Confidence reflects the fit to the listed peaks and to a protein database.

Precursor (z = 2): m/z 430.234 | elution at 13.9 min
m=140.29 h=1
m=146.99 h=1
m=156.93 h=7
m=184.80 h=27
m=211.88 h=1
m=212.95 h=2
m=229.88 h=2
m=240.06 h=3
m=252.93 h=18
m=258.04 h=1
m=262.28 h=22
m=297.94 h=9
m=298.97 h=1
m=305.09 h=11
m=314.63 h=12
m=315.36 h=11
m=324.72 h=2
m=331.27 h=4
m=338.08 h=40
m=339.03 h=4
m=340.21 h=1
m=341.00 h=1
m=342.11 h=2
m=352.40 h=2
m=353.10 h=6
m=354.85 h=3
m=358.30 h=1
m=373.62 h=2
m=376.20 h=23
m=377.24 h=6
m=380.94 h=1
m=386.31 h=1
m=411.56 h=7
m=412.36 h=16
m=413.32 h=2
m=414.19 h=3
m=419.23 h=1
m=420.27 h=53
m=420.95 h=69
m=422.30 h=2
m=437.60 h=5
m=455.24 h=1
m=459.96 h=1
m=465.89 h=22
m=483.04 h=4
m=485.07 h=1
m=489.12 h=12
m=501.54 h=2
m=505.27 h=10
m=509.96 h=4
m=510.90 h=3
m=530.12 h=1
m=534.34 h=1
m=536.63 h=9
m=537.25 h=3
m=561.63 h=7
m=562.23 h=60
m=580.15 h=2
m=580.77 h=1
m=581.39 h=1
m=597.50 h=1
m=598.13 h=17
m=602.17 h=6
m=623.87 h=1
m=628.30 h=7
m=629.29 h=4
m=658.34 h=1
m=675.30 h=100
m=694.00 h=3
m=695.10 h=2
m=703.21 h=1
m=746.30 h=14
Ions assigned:
mz,ion
262.28,y2 +SR
505.27,y4 +QD
252.93,y4^2
562.23,y5 +G
675.30,y6 +I
338.08,y6^2
746.30,y7 +A
373.62,y7^2
297.94,b3 +IAI
483.04,b5 +GQ
598.13,b6 +D
420.95,precursor-18^2
Call: IAIGQDSR (99%)
PTMs: none | Bonds covered: 6 of 7 | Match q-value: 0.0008 | Protein match: Phosphomannomutase (C8U37_10129, A0A2T5IQT0) | Residues: 62-69 | Species: Trichococcus patagoniensis | Residues the ladder does not order: S7-R8

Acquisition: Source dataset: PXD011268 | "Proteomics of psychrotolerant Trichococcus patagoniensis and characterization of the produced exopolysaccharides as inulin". The sample was sourced from Trichococcus patagoniensis. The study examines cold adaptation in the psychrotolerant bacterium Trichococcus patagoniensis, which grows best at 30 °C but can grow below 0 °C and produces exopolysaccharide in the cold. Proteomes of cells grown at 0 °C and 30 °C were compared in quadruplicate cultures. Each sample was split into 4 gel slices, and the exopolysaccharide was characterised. Cells lysed by French press; 40 µg protein run briefly on SDS gel, Coomassie stained, reduced and carbamidomethylated, cut into 4 slices, in-gel trypsin digestion; nanoLC–LTQ-Orbitrap XL MS/MS. Experimental condition: strain: DSM 18806T; material: cells; treatment: growth at 30 °C; extract: French press lysate, in-gel tryptic digest; fraction: gel slice b. Proteolytic enzyme: trypsin. Fragmentation by CID. Expect fragment mass errors of up to 0.5 m/z.